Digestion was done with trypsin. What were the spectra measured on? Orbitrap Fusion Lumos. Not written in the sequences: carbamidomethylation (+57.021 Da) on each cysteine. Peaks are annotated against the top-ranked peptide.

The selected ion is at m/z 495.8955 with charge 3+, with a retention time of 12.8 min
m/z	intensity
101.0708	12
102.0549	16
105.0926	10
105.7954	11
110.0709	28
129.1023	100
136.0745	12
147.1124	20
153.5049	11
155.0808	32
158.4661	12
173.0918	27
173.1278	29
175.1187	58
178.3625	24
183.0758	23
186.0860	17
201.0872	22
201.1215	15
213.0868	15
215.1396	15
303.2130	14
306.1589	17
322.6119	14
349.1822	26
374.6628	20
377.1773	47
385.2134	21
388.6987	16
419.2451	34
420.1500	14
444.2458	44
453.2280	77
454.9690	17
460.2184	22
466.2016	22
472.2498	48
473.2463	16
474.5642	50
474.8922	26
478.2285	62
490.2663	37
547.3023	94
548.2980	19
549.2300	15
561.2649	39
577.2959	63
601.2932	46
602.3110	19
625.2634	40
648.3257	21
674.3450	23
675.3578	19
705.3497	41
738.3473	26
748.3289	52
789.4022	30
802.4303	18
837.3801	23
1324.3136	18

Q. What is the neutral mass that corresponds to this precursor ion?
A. A neutral mass of 1484.665 Da follows from (m/z − 1.00728) × 3.

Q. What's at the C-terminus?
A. The residue is arginine (R).

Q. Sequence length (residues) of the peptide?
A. It contains 12 residues.

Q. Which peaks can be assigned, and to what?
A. [(478.2285, "y4+"), (175.1187, "y1+"), (748.3289, "b6+"), (474.5642, "prec-CH4SO+++"), (472.2498, "b4+"), (601.2932, "b5+"), (625.2634, "y5+"), (561.2649, "y5-CH4SO+"), (738.3473, "y6+"), (349.1822, "y3+"), (674.3450, "y6-CH4SO+"), (460.2184, "y4-H2O+"), (374.6628, "b6++"), (102.0549, "Imm-E")]

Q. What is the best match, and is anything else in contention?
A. {"RVTDEM[Oxidation]LM[Oxidation]ESSR": "99%"}

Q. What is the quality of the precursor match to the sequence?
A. Since the calculated m/z is 495.8939, the error works out to +3.2 ppm.